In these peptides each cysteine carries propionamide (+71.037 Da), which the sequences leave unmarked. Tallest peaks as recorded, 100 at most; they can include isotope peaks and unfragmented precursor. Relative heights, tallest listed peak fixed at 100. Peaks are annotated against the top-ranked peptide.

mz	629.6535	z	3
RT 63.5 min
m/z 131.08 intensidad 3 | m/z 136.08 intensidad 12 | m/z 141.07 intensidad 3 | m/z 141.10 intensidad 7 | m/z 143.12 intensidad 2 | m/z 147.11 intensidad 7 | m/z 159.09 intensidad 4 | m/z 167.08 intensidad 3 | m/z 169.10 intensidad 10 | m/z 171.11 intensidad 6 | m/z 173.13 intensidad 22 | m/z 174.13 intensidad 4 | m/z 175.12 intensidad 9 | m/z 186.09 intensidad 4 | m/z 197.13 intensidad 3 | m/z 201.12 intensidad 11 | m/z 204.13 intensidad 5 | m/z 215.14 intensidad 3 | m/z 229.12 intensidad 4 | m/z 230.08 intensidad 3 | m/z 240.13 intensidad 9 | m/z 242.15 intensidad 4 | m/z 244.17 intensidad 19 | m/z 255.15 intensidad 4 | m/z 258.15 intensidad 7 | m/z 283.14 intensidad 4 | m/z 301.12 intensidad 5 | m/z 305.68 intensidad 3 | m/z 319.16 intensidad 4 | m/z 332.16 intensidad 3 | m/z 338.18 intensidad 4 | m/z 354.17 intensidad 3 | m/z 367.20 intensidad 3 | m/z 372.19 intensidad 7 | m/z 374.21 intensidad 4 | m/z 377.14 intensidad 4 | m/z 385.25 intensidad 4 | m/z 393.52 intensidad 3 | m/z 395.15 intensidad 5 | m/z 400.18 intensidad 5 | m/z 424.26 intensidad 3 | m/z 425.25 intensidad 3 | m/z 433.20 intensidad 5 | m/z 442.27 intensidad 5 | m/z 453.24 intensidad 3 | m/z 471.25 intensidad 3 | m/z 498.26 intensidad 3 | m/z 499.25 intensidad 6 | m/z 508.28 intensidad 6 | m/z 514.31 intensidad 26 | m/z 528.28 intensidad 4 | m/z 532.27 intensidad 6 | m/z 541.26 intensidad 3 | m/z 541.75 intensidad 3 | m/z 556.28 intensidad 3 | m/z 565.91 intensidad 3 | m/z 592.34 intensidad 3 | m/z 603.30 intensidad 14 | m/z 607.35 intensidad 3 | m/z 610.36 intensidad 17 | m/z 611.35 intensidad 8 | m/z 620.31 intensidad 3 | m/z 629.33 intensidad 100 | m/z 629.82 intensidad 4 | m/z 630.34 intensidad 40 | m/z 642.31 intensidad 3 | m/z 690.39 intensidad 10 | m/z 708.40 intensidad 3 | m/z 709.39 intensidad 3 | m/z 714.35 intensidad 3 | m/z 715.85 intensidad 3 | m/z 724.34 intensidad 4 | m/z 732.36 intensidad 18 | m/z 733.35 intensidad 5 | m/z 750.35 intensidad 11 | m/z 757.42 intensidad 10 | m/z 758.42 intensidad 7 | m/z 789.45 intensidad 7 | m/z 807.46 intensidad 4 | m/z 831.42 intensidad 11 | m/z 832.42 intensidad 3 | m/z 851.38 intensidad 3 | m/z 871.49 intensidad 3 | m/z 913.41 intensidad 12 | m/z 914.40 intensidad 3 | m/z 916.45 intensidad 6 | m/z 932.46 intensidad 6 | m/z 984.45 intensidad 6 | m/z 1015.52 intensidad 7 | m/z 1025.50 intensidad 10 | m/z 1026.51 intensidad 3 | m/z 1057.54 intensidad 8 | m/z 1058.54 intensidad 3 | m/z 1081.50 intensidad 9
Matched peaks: 147.11 y1 +K | 204.13 y2 +G | 319.16 y3 +D | 433.20 y4 +N | 532.27 y5 +V | 603.30 y6 +A | 732.36 y7 +E | 831.42 y8 +V | 932.46 y9 +T | 186.09 b3 +AGG | 301.12 b4 +D | 400.18 b5 +V | 499.25 b6 +V | 556.28 b7 +G | 714.35 y7-H2O | 1015.52 y10-H2O | 372.19 a5 | 471.25 a6 | 528.28 a7 | 230.08 internal GGD | 242.15 internal GIA | 832.42 y8 M+1
Possible sequences: {"AGGDVVGIANTTVEAVNDGK": "confident, 99%"}
Monoisotopic mass: 1885.9381 Da | Error: +0.3 ppm | Matched intensity: 19% | Source protein: Dihydropyrimidine dehydrogenase [NADP(+)] (DPYD, Q28007) | Location: 478-497 | Organism: Bos taurus | Observed mass: 1885.939 Da | Specificity: one end was not made by the enzyme

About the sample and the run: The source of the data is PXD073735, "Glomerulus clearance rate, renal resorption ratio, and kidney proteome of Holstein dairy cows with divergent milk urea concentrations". Sample: Bos taurus. The sample: strain: German Holstein; material: kidney cortex and medulla; medium: total mixed ration, 15% crude protein. Digested with trypsin. The instrument in this experiment was Q Exactive HF.